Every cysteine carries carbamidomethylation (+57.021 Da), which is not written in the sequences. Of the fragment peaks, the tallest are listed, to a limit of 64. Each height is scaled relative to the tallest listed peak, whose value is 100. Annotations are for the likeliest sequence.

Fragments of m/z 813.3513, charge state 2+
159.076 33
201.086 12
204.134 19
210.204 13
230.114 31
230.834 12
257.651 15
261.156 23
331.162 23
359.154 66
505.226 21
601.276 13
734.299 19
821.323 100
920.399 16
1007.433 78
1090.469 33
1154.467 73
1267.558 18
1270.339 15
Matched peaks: 261.156 (y2 +NK), 505.226 (y4 +DE), 734.299 (y6 +ND), 821.323 (y7 +S), 920.399 (y8 +V), 1007.433 (y9 +S), 1154.467 (y10 +M[+15.9949]), 1267.558 (y11 +I), 159.076 (b2 +TG), 230.114 (b3 +A), 359.154 (b4 +E), 1090.469 (y10-CH4SO), 601.276 (b6-H2O), 331.162 (a4), 201.086 (internal AE)
First choice: TGAEIM[+15.9949]SVSNDDENK [99%]
Backbone bonds with an ion: 10 of 14
Residues whose order the peaks leave open: T1-G2, N10-D11, D12-E13, N14-K15

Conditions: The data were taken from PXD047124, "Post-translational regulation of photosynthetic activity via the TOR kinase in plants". Material from Nicotiana benthamiana was analysed. Experimental condition: material: leaf; treatment: biotin labelling; time: 2 h; extract: streptavidin enrichment of biotinylated proteins. The digesting enzyme was trypsin. How were the spectra acquired? On Q Exactive, using HCD.